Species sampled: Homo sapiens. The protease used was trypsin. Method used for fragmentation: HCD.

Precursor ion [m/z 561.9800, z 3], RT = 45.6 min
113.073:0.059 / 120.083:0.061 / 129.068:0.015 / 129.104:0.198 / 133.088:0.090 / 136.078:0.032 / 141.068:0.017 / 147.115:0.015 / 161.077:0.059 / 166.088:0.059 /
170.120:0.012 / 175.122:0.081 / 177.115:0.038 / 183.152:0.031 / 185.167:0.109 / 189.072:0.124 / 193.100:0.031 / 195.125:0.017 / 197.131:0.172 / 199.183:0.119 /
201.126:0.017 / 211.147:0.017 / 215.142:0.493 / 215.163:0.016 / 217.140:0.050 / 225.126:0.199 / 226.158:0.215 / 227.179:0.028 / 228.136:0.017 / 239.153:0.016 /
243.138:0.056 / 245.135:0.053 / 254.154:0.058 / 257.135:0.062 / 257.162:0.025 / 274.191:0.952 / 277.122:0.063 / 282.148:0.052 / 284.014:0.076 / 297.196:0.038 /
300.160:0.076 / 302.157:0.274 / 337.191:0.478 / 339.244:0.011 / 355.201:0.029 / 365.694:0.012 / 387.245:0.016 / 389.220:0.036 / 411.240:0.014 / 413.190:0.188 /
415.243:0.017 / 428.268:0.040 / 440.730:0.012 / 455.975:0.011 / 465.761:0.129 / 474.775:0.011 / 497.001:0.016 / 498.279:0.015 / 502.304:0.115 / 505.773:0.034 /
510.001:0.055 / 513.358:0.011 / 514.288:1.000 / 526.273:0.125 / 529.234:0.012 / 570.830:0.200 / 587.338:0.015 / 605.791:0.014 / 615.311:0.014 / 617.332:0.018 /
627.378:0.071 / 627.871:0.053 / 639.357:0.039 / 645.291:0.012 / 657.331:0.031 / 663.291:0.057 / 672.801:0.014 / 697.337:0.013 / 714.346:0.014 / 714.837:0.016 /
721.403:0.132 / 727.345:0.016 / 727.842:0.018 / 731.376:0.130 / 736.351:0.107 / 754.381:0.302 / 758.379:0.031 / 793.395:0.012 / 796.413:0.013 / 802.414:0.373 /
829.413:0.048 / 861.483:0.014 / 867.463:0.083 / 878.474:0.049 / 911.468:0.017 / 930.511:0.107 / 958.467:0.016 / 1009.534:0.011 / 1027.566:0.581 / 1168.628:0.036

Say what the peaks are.
175.122: y1, 274.191: y2, 389.220: y3, 502.304: y4, 617.332: y5, 731.376: y6, 802.414: y7, 930.511: y8, 465.761: y8 2+, 1027.566: y9, 514.288: y9 2+, 570.830: y10 2+, 627.378: y11 2+, 721.403: y13 2+, 243.138: b2, 300.160: b3, 257.162: y2-NH3, 714.346: y6-NH3, 505.773: y9-NH3 2+, 225.126: b2-H2O, 282.148: b3-H2O, 413.190: b4-H2O, 526.273: b5-H2O, 639.357: b6-H2O, 215.142: a2, 161.077: internal-GM-CO, 183.152: internal-IP-CO, 189.072: internal-GM, 199.183: internal-LI-CO, 211.147: internal-IP, 217.140: internal-ML-CO, 226.158: internal-PK, 227.179: internal-LI, 245.135: internal-ML, 297.196: internal-PKA, 302.157: internal-LGM, 339.244: internal-IPK, 411.240: internal-PKAN, 415.243: internal-LGML

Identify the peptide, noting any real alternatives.
ELGMLIPKANDLDVR
Estimated confidence: 99%
Runners-up: none close

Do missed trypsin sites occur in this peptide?
n = 1; after K8.